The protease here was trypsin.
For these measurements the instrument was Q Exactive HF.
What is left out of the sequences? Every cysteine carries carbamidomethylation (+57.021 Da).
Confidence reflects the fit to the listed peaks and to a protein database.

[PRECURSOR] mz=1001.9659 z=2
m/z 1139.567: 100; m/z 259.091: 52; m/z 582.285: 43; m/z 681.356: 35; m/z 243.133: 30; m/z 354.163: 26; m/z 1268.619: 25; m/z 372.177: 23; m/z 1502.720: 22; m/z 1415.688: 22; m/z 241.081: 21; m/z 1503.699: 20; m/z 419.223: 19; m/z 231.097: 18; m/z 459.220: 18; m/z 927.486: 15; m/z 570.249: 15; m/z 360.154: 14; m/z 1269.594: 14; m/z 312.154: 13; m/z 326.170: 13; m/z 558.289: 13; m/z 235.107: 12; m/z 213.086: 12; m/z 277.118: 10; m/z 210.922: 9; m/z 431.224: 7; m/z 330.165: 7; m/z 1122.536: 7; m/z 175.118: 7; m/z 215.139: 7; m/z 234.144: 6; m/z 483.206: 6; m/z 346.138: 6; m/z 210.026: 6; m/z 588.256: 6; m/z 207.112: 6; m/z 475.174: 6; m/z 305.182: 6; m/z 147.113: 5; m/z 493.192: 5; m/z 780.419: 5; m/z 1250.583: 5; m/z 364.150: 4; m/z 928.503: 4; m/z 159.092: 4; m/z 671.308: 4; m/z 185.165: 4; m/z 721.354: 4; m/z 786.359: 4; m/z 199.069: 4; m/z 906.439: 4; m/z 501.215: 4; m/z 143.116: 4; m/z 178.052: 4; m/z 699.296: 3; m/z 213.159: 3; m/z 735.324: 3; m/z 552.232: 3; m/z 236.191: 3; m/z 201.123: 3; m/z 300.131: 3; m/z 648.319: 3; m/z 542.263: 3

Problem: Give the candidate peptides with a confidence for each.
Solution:
#1 EELESFEPDFVVYNASK: 99%

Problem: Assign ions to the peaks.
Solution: [(1139.567, "y10"), (259.091, "b2"), (582.285, "y5"), (681.356, "y6"), (243.133, "int EL"), (354.163, "b3-H2O"), (1268.619, "y11"), (372.177, "b3"), (1502.720, "y13"), (1415.688, "y12"), (241.081, "b2-H2O"), (419.223, "y4"), (231.097, "a2"), (459.220, "int PDFV"), (927.486, "y8"), (570.249, "b5-H2O"), (360.154, "int PDF"), (312.154, "int LES-H2O"), (558.289, "int PDFVV"), (235.107, "int SF"), (213.086, "int PD"), (277.118, "int FE"), (330.165, "int LES"), (1122.536, "y10-NH3"), (215.139, "int EL-CO"), (234.144, "y2"), (483.206, "b4-H2O"), (346.138, "int ESF-H2O"), (588.256, "b5"), (207.112, "int SF-CO"), (305.182, "y3"), (147.113, "y1"), (493.192, "int ESFE"), (780.419, "y7"), (1250.583, "y11-H2O"), (364.150, "int ESF"), (721.354, "int PDFVVY"), (501.215, "b4"), (735.324, "b6")]

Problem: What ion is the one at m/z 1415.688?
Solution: mz=1415.688; ion=y12; description=the last 12 residues (FEPDFVVYNASK), charge 1+

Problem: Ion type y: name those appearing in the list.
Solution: y1, y2, y3, y4, y5, y6, y7, y8, y10, y11, y12 and y13.

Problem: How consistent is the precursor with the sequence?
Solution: The m/z calculates to 1001.9677, so the error is -1.7 ppm.